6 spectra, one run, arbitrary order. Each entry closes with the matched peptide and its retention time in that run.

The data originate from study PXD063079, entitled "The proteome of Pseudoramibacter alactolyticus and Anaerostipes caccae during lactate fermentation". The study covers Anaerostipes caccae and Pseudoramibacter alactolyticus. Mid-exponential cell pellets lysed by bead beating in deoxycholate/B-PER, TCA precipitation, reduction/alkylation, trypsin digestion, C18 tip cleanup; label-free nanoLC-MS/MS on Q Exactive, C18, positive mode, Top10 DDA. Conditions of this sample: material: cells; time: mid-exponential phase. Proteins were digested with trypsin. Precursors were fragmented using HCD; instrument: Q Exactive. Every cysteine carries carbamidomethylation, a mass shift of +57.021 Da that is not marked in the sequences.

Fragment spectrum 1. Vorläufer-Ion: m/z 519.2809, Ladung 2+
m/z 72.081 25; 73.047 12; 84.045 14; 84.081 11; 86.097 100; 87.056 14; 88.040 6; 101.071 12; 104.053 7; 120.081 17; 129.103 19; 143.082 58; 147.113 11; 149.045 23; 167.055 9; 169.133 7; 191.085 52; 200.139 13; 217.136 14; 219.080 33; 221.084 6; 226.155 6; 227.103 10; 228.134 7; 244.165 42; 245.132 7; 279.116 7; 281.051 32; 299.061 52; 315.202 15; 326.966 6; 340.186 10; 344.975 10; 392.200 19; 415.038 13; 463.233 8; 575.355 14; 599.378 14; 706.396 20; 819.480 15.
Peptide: SMIMFLAPK
Estimated confidence: firm, 99%
Labelled peaks: 86.097 = Imm-L/I | 191.085 = a2 | 244.165 = y2 | 219.080 = b2 | 706.396 = y6 | 129.103 = y1-H2O | 392.200 = internal IMF | 120.081 = Imm-F | 819.480 = y7 | 315.202 = y3 | 575.355 = y5 | 217.136 = internal MI-CO | 84.081 = Imm-K-NH3 | 147.113 = y1 | 104.053 = Imm-M | 245.132 = internal MI | 279.116 = internal MF | 226.155 = y2-H2O
Eluted at 44.6 min

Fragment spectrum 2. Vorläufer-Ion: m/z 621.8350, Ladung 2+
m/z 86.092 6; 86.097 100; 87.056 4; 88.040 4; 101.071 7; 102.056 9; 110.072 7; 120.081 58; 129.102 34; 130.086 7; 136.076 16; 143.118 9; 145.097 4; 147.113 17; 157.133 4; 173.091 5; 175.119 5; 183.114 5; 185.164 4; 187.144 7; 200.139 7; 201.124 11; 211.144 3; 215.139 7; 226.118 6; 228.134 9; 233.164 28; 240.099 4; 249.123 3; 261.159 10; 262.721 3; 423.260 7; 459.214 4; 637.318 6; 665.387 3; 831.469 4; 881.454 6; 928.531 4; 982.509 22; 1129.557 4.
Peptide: LFTDTIEYLK
Estimated confidence: firm, 99%
Labelled peaks: 86.097 = Imm-L/I | 120.081 = Imm-F | 129.102 = y1-H2O | 233.164 = a2 | 982.509 = y8 | 147.113 = y1 | 136.076 = Imm-Y | 261.159 = b2 | 102.056 = Imm-E | 130.086 = y1-NH3 | 215.139 = internal TI | 187.144 = internal TI-CO | 423.260 = y3 | 881.454 = y7 | 88.040 = Imm-D | 249.123 = internal FT | 665.387 = y5
Eluted at 44.1 min

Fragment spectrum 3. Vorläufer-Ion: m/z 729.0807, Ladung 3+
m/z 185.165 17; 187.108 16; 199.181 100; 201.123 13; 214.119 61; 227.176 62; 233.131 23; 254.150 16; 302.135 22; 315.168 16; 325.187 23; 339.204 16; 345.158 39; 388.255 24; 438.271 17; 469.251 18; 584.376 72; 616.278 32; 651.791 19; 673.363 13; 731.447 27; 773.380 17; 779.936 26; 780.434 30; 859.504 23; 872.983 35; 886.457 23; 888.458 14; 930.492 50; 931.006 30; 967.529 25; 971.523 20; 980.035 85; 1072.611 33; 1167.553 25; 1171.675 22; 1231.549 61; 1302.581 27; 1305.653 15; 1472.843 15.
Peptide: IIVDSVSGDKVNVQFPVGAIK
Estimated confidence: firm, 99%
Labelled peaks: 199.181 = a2 | 980.035 = y19^2 | 584.376 = y6 | 227.176 = b2 | 214.119 = internal VN | 930.492 = y18^2 | 872.983 = y17^2 | 1072.611 = y10 | 780.434 = y15^2 isotope | 731.447 = y7 | 779.936 = y15^2 | 388.255 = y4 | 886.457 = b9 | 325.187 = internal PVGA | 859.504 = y8 | 1171.675 = y11 | 302.135 = internal VDS | 971.523 = y19-NH3^2 | 438.271 = internal PVGAI | 254.150 = internal PVG | 187.108 = internal SV
Eluted at 46.8 min

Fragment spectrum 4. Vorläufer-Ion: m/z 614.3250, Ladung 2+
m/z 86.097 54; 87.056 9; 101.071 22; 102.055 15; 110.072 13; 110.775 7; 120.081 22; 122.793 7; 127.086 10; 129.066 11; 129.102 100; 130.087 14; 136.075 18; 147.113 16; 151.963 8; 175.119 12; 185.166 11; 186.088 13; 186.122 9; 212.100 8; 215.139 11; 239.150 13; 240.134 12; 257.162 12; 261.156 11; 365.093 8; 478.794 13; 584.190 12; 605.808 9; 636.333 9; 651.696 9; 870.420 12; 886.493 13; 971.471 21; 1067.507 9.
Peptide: KQTAYIDFNK
Estimated confidence: firm, 99%
Labelled peaks: 129.102 = y1-H2O | 86.097 = Imm-L/I | 101.071 = Imm-Q | 120.081 = Imm-F | 971.471 = y8 | 136.075 = Imm-Y | 147.113 = y1 | 130.087 = y1-NH3 | 239.150 = b2-H2O | 870.420 = y7 | 240.134 = b2-NH3 | 257.162 = b2 | 261.156 = y2 | 605.808 = parent-NH3^2 | 636.333 = y5 | 87.056 = Imm-N
Eluted at 21.3 min

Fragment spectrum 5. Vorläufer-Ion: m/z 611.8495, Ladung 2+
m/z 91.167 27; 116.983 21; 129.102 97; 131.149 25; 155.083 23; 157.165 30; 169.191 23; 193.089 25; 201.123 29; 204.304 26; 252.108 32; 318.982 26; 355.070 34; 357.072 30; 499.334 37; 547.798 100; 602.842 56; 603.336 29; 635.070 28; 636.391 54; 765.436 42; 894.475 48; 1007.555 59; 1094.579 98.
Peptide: KSLEEHRPVK
Estimated confidence: firm, 99%
Labelled peaks: 547.798 = y9^2 | 1094.579 = y9 | 129.102 = y1-H2O | 1007.555 = y8 | 602.842 = parent-H2O^2 | 636.391 = y5 | 894.475 = y7 | 765.436 = y6 | 499.334 = y4 | 201.123 = internal SL | 603.336 = parent-NH3^2
Eluted at 11.1 min

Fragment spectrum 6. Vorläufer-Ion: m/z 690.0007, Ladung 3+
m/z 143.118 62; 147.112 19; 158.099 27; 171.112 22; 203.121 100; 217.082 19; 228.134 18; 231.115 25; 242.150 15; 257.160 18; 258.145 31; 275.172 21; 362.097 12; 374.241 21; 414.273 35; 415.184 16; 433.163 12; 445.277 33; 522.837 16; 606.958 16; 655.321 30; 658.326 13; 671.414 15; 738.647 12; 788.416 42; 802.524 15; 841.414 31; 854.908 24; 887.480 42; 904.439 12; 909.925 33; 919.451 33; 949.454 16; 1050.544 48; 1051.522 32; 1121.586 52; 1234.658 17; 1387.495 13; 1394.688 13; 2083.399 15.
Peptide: AVTDSEACIAYSEEKPGIK
Estimated confidence: firm, 99%
Labelled peaks: 143.118 = a2 | 1121.586 = y10 | 1050.544 = y9 | 887.480 = y8 | 414.273 = y4 | 841.414 = y15^2 | 171.112 = b2 | 147.112 = y1 | 1234.658 = y11 | 949.454 = y17^2 | 671.414 = y6 | 1394.688 = y12
Eluted at 25.8 min